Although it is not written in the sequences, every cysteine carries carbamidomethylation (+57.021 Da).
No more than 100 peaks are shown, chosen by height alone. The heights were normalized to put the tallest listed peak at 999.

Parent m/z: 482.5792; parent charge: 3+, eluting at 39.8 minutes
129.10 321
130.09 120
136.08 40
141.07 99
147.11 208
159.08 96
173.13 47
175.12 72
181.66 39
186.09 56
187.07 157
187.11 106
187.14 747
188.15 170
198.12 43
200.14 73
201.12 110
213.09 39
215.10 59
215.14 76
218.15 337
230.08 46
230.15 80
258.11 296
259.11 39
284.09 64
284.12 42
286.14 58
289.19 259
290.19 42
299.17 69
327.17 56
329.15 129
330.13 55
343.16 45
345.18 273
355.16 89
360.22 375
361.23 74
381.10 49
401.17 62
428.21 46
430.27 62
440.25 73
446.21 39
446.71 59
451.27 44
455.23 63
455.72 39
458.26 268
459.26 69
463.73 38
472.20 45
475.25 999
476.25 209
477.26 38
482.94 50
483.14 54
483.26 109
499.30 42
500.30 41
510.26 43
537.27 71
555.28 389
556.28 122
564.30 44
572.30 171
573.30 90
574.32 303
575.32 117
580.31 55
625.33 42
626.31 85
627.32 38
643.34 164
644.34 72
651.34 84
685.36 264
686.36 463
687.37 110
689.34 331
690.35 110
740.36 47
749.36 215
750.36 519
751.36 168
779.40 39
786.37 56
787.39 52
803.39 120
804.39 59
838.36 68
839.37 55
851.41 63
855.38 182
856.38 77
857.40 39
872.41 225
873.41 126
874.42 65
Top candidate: KTDLNANDVDAAAK
Certainty: 99%
Close rivals: none close
Modified residues: none
Formula: C59H100N18O24
Calculated monoisotopic mass: 1444.7158 Da
Error: -0.0 ppm
Matched intensity: 64%
Bond coverage: 12 of 13
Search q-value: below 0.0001
Protein match: Large ribosomal subunit protein uL11 (rplK, P9WHE5)
Protein positions: 115-128
Residues whose order the peaks leave open: K1-T2
Interpreted peaks: 129.10 (y1-H2O), 130.09 (y1-NH3), 147.11 (y1), 159.08 (internal DA-CO), 186.09 (internal NA), 187.07 (internal DA), 187.11 (internal DV-CO), 200.14 (y2-H2O), 201.12 (y2-NH3), 215.10 (internal DV), 218.15 (y2), 230.08 (internal ND), 230.15 (b2), 258.11 (internal DAA), 259.11 (internal DAA isotope), 286.14 (internal VDA), 289.19 (y3), 290.19 (y3 isotope), 299.17 (internal LNA), 327.17 (b3-H2O), 329.15 (internal NDV), 330.13 (internal DVD), 343.16 (internal DLN), 345.18 (b3), 360.22 (y4), 361.23 (y4 isotope), 401.17 (internal DVDA), 430.27 (a4), 440.25 (b4-H2O), 458.26 (b4), 459.26 (b4 isotope), 475.25 (y5), 476.25 (y5 isotope), 477.26 (y5 2nd isotope), 555.28 (b5-NH3), 556.28 (b5-NH3 isotope), 572.30 (b5), 574.32 (y6), 575.32 (y6 isotope), 625.33 (b6-H2O), 626.31 (b6-NH3), 627.32 (b6-NH3 isotope), 643.34 (b6), 644.34 (b6 isotope), 689.34 (y7), 690.35 (y7 isotope), 740.36 (b7-NH3), 786.37 (y8-NH3), 803.39 (y8), 804.39 (y8 isotope), 855.38 (b8-NH3), 856.38 (b8-NH3 isotope), 857.40 (y9-NH3), 872.41 (b8), 873.41 (b8 isotope), 874.42 (b8 2nd isotope)

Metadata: The sample was sourced from Mycobacterium tuberculosis H37Rv. Protein cleavage by trypsin. The mass spectrometer used for acquisition was Orbitrap Eclipse.